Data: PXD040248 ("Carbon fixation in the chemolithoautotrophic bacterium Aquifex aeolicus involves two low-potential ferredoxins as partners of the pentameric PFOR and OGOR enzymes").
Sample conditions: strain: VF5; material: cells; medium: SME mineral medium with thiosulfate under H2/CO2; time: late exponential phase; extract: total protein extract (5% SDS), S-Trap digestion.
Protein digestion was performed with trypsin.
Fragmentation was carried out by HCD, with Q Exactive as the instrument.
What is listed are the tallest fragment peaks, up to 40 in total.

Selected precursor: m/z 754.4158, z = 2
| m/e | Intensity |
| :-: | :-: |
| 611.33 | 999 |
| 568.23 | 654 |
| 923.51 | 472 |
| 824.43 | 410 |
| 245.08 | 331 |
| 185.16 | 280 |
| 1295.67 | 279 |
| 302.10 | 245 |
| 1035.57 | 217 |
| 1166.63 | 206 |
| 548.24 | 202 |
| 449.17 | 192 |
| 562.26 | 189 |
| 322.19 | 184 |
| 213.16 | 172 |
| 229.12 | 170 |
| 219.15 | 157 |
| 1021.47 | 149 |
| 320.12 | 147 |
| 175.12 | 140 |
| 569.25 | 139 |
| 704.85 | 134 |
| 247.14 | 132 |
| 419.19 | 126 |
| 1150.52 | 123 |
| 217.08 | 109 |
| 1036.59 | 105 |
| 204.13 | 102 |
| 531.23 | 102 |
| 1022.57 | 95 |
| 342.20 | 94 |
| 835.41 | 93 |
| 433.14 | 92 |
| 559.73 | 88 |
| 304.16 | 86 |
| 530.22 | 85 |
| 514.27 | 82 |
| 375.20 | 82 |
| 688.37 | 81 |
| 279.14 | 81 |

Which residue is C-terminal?
The residue is arginine (R).

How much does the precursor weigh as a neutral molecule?
With 1.00728 as the proton mass, (m/z − 1.00728) × 2 = 1506.817 Da.

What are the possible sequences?
IVEGSVVNVPPQGGR, 0.99

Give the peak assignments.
{"y1": 175.12, "a2": 185.16, "b2": 213.16, "int VE": 229.12, "b3": 342.20, "y5": 514.27, "y6": 611.33, "y8": 824.43, "y9": 923.51, "y10": 1022.57, "y12": 1166.63, "y13": 1295.67}

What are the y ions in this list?
y1, y5, y6, y8, y9, y10, y12 and y13.

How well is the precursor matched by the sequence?
Error +1.1 ppm vs. calculated m/z 754.4150.